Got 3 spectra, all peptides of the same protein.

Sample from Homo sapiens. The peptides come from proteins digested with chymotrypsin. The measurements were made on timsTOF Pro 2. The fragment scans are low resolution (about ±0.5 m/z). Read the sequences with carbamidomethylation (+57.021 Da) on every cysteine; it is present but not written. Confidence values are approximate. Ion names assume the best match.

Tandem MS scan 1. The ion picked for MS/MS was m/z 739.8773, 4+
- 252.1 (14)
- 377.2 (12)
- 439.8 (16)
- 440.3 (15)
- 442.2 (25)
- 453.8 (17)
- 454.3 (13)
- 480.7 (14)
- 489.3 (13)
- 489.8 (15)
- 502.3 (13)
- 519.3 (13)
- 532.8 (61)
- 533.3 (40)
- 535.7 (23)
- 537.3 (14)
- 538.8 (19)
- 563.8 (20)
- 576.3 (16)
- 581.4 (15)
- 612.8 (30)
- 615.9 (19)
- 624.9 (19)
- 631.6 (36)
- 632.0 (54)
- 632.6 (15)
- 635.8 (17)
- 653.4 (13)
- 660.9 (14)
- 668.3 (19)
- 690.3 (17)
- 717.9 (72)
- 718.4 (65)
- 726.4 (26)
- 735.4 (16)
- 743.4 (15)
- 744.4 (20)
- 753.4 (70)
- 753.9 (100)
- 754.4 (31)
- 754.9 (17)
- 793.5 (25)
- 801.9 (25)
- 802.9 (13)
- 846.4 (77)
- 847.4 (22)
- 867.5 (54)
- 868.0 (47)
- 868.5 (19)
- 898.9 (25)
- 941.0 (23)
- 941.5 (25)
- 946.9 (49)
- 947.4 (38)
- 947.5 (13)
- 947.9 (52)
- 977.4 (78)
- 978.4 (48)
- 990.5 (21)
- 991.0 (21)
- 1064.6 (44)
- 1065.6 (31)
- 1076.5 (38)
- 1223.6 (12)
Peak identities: 576.3 y4; 690.3 y5 +N; 846.4 y7 +GV; 977.4 y8 +M; 489.3 y8++; 1076.5 y9 +V; 538.8 y9++; 1223.6 y10 +F; 726.4 y12++ +PM; 898.9 y16++; 946.9 y17++ +P; 632.0 y17+++; 793.5 b8; 453.8 b9++ +I; 1064.6 b11 +SA; 532.8 b11++; 624.9 b13++ +PS; 717.9 b15++ +AD; 753.4 b16++ +A; 801.9 b17++ +P; 867.5 b18++ +M; 941.0 b19++ +F; 990.5 b20++ +V; 744.4 b16-H2O++; 581.4 b6 or b12++; 735.4 parent-H2O++++; 847.4 y7 iso1; 978.4 y8 iso1; 1065.6 b11 iso1
Match: (pyro)-QGGAKRVIISAPSADAPMFVMGVNHEKY
Estimated probability: 0.99

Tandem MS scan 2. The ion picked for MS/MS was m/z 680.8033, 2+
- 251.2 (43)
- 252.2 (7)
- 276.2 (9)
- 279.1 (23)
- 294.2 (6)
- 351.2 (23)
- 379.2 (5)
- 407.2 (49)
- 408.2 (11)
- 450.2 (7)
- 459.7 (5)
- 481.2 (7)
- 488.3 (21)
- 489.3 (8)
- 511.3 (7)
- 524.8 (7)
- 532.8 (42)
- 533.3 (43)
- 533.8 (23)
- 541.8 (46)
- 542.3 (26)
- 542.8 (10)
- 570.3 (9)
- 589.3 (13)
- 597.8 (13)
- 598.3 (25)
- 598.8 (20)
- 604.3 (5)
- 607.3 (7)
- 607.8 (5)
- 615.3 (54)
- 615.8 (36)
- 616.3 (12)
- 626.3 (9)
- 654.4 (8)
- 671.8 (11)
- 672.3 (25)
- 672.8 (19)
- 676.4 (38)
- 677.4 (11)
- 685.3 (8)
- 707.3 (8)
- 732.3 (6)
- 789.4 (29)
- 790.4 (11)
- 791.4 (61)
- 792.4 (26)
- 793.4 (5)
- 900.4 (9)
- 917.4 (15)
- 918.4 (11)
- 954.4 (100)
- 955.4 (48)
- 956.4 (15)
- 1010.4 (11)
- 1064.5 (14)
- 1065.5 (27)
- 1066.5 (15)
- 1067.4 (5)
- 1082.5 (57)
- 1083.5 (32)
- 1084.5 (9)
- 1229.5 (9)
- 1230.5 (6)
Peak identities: 294.2 y2 +KF; 351.2 y3 +G; 488.3 y4 +H; 589.3 y5 +T; 676.4 y6 +S; 791.4 y7 +D; 954.4 y8 +Y; 1082.5 y9 +Q; 541.8 y9++; 1229.5 y10 +F; 615.3 y10++; 279.1 b2 +MF; 407.2 b3 +Q; 570.3 b4 +Y; 685.3 b5 +D; 1010.4 b8 +STH; 1067.4 b9 +G; 598.3 b10++ +K; 276.2 y2-H2O; 1064.5 y9-H2O; 1065.5 y9-NH3; 251.2 a2; 379.2 a3; 542.3 a4; 671.8 parent-H2O++; 408.2 b3 iso1; 489.3 y4 iso1; 677.4 y6 iso1; 792.4 y7 iso1; 955.4 y8 iso1; 1066.5 y9-NH3 iso1; 1083.5 y9 iso1; 1230.5 y10 iso1
Match: MFQYDSTHGKF
Estimated probability: 0.99

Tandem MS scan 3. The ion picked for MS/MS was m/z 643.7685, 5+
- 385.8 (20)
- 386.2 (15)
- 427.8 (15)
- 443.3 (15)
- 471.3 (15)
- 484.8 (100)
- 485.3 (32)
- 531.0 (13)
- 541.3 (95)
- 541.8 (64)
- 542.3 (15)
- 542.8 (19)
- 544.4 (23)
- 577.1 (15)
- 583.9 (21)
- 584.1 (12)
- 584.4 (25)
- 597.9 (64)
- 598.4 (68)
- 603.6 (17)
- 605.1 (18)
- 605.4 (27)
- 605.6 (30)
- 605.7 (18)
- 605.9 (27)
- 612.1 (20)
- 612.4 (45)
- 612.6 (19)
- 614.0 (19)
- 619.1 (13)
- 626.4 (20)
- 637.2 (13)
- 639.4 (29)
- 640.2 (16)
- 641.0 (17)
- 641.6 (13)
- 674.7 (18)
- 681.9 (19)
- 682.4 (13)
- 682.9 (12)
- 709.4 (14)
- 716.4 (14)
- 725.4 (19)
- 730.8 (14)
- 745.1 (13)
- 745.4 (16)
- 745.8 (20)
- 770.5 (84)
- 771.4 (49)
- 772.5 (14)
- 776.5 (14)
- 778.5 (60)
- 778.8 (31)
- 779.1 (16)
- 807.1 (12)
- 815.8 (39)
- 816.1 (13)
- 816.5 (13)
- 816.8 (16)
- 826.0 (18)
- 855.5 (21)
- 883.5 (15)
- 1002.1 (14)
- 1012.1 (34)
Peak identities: 544.4 y5; 770.5 y7 +PE; 883.5 y8 +I; 485.3 b4; 427.8 b8++; 484.8 b9++ +N; 541.3 b10++ +I; 597.9 b11++ +I; 681.9 b13++ +PA; 725.4 b14++ +S; 778.5 b24+++; 815.8 b25+++ +I; 709.4 b7-NH3; 771.4 y7 iso1
Match: RDGRGALQNIIPASTGAAKAVGKVIPELNGKL
Estimated probability: 0.99

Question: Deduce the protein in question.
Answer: Glyceraldehyde-3-phosphate dehydrogenase (GAPDH, P04406).

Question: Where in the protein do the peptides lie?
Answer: MFQYDSTHGKF (46-56), QGGAKRVIISAPSADAPMFVMGVNHEKY (113-140), RDGRGALQNIIPASTGAAKAVGKVIPELNGKL (197-228).

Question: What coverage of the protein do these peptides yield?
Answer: Covered residues: 71/335 (21%).